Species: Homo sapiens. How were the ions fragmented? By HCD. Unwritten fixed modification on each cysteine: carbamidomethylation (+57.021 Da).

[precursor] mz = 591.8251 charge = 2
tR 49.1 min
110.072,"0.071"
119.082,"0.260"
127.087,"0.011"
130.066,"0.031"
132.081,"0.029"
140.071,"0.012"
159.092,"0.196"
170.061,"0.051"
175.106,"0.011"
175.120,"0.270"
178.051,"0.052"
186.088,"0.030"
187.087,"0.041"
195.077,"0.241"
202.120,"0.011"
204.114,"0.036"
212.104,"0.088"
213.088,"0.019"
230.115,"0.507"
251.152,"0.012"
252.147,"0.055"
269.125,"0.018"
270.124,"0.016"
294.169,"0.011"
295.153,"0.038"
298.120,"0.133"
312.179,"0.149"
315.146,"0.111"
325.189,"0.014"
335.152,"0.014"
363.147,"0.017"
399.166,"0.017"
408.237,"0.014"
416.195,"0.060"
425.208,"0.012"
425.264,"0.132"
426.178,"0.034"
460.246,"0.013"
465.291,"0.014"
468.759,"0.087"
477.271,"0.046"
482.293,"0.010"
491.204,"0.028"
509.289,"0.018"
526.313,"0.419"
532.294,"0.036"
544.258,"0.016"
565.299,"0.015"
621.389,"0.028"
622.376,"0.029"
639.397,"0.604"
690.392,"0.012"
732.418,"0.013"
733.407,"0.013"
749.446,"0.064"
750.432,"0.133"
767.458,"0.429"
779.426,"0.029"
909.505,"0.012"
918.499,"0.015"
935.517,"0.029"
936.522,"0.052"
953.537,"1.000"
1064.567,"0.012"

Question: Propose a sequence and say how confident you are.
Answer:
1. TQWQLTLHR (secure)

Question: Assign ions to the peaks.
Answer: immonium H (110.072); immonium W (159.092); y1 (175.120); a2 (202.120); b2-H2O (212.104); b2-NH3 (213.088); b2 (230.115); internal LH (251.152); y2-H2O (294.169); y2-NH3 (295.153); y2 (312.179); internal QW (315.146); b3-NH3 (399.166); y3-NH3 (408.237); b3 (416.195); y3 (425.264); y7-NH3++ (468.759); y7++ (477.271); y4-NH3 (509.289); y4 (526.313); y8-H2O++ (532.294); b4 (544.258); y5-H2O (621.389); y5-NH3 (622.376); y5 (639.397); y6-H2O (749.446); y6-NH3 (750.432); y6 (767.458); y7 (953.537); y8-NH3 (1064.567)

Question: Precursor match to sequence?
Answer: Error in ppm: +4.3 (calculated m/z 591.8225).

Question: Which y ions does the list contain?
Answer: y1, y2, y3, y4, y5, y6 and y7.

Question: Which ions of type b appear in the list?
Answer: b2, b3 and b4.